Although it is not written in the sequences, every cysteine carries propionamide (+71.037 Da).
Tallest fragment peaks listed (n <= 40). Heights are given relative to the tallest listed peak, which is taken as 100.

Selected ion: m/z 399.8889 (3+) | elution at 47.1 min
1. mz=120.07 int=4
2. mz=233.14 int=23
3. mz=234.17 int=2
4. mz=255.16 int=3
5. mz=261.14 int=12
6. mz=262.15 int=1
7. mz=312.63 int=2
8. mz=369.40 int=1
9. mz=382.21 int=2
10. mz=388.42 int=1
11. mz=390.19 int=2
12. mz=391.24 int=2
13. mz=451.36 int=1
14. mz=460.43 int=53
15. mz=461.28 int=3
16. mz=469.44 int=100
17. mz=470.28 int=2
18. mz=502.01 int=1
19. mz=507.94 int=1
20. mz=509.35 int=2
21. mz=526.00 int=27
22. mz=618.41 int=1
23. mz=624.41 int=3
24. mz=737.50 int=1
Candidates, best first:
1) FLEAIDSFKK (0.99)
Modified residues: none
Intensity explained: 90%
Bonds covered: 6 of 9
Neutral mass: 1196.645 Da
Order not fixed by the main ion series: S7-K10
Peaks accounted for: 233.14 -> a2, 255.16 -> y4++, 261.14 -> b2, 390.19 -> b3, 460.43 -> y8-H2O++, 469.44 -> y8++, 509.35 -> y4, 526.00 -> y9++, 624.41 -> y5, 737.50 -> y6

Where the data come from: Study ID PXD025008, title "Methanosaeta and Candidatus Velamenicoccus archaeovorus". Conditions of this sample: run type: fraction series; organism: Methanosaeta and Candidatus Velamenicoccus archaeovorus (enrichment culture); material: cells; medium: methanogenic medium with limonene as carbon source; fraction: gel slice 10. Protein digestion was performed with trypsin. Fragmentation by CID; spectra measured on LTQ Orbitrap Velos. MS2 resolution: low (0.5 m/z tolerance).